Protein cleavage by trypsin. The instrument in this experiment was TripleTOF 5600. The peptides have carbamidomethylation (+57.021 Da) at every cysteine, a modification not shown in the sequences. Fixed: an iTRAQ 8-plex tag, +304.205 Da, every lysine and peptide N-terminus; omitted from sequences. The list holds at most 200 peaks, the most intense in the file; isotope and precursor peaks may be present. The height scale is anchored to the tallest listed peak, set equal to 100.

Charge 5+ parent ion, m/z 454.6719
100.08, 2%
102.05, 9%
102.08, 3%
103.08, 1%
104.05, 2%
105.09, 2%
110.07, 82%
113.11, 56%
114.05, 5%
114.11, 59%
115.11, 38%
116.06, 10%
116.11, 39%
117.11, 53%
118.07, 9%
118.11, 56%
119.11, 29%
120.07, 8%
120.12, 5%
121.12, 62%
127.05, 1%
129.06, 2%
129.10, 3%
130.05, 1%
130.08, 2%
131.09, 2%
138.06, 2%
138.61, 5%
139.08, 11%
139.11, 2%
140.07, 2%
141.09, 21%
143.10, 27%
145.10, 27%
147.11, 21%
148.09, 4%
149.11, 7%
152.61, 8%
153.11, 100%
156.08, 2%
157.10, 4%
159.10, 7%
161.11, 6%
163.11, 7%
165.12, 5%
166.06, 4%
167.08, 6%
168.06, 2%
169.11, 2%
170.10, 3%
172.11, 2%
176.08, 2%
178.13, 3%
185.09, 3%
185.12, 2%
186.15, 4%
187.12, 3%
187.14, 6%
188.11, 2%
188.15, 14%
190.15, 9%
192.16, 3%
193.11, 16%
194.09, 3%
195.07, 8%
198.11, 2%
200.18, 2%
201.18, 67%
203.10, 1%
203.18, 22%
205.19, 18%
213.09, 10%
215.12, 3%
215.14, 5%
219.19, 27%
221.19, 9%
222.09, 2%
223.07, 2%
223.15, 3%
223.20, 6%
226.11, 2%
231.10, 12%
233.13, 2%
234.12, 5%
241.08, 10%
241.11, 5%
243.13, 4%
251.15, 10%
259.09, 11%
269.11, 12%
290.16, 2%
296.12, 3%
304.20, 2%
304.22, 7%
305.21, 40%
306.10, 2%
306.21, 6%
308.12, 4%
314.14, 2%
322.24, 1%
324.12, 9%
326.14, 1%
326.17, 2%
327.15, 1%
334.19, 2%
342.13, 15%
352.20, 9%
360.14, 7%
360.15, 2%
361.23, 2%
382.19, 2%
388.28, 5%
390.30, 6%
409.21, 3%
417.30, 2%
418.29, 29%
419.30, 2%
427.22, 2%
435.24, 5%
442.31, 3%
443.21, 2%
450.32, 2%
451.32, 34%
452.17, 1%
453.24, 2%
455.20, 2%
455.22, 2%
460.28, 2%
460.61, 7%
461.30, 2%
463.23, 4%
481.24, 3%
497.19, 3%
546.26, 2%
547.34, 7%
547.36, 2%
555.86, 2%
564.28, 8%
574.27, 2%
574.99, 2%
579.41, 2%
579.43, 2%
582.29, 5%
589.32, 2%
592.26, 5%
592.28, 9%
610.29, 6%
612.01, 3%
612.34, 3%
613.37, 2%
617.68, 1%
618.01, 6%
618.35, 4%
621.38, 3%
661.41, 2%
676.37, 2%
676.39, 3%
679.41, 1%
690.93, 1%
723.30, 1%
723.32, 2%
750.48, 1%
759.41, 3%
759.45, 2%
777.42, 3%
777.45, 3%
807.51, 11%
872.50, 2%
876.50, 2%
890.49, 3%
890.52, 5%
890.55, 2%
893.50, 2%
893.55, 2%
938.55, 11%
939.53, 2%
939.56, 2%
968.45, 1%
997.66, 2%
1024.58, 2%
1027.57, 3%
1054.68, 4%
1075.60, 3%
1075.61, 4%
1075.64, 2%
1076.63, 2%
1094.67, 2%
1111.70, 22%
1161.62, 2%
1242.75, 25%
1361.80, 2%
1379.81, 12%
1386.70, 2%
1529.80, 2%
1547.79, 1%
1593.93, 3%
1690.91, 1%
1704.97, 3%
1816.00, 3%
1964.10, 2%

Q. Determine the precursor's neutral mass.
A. Mass (neutral) 2268.323 Da, computed as (m/z − 1.00728) × 5.

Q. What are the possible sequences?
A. IEETLHMGGNKK, 99%

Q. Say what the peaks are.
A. {"110.07": "imm H", "121.12": "reporter", "114.11": "reporter", "118.11": "reporter", "113.11": "reporter", "117.11": "reporter", "305.21": "tag ion", "116.11": "reporter", "115.11": "reporter", "451.32": "y1", "119.11": "reporter", "418.29": "b1", "1242.75": "y6", "1111.70": "y5", "342.13": "EET-H2O internal", "1379.81": "y7", "352.20": "TLH internal", "547.34": "b2", "460.61": "y7+++", "360.14": "EET internal", "390.30": "a1", "618.01": "y11+++", "120.12": "reporter", "890.52": "b5", "618.35": "y11+++ isotope", "1054.68": "y4", "442.31": "y2++", "1704.97": "y10-H2O", "1593.93": "y9", "759.41": "b4-H2O", "676.39": "b3", "1027.57": "b6", "481.24": "ETLH internal", "777.42": "b4", "104.05": "imm M", "1094.67": "y5-NH3", "419.30": "b1 isotope", "382.19": "LHM internal", "574.99": "y10+++", "997.66": "y3", "1386.70": "b10", "613.37": "y6-NH3++", "872.50": "b5-H2O"}

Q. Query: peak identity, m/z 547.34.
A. You are looking at b2 at m/z 547.34, which corresponds to the first 2 residues (IE), charge 1+.

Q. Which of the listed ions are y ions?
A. y1, y2, y3, y4, y5, y6, y7, y9, y10 and y11.